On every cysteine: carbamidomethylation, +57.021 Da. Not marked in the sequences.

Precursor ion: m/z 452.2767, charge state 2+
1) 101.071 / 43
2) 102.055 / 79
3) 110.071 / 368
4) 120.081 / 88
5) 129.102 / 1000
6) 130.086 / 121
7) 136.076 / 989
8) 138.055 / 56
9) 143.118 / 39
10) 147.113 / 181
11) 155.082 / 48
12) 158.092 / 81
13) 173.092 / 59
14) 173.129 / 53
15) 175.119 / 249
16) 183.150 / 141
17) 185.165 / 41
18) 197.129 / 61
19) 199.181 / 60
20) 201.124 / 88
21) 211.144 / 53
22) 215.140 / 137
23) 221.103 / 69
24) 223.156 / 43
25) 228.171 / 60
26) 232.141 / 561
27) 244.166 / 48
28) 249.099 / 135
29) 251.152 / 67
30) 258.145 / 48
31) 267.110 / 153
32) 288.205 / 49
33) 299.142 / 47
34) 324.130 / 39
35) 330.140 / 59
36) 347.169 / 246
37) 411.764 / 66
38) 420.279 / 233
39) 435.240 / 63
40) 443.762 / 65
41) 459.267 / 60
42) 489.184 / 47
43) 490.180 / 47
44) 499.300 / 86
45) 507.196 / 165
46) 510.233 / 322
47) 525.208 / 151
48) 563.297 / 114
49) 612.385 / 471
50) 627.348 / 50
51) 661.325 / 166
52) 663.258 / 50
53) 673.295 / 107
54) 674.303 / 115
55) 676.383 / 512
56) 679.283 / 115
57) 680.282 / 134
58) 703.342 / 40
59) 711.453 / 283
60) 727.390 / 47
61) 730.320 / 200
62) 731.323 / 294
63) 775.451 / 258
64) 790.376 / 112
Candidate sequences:
  KVLQM(+15.99)LR, probability 90%
Mods: oxidation on M5 | Share of listed intensity explained: 26% | Bond coverage: 6 of 6 | Stretches of unproven order: none
Assignments: 676.38 = y5 | 612.39 = y5-CH4SO | 711.45 = y6-CH4SO | 775.45 = y6 | 175.12 = y1 | 420.28 = precursor-CH4SO^2+ | 563.30 = y4 | 499.30 = y4-CH4SO | 158.09 = y1-NH3 | 443.76 = precursor-NH3^2+ | 435.24 = y3 | 228.17 = b2 | 211.14 = b2-NH3 | 288.21 = y2 | 101.07 = Q immonium

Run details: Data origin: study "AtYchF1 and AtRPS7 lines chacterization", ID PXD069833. This sample is of Arabidopsis thaliana origin. Whole 11-day-old seedlings ground in liquid nitrogen; protein extracted, chloroform-methanol precipitated, urea lysis, DTT/iodoacetamide, overnight tryptic digestion, C18 desalting; label-free LC-MS/MS on Orbitrap Fusion Lumos. Recorded for this sample: material: whole seedlings; time: 11 days old. Digestion was done with trypsin. Instrument: Orbitrap Fusion Lumos (fragmentation by HCD).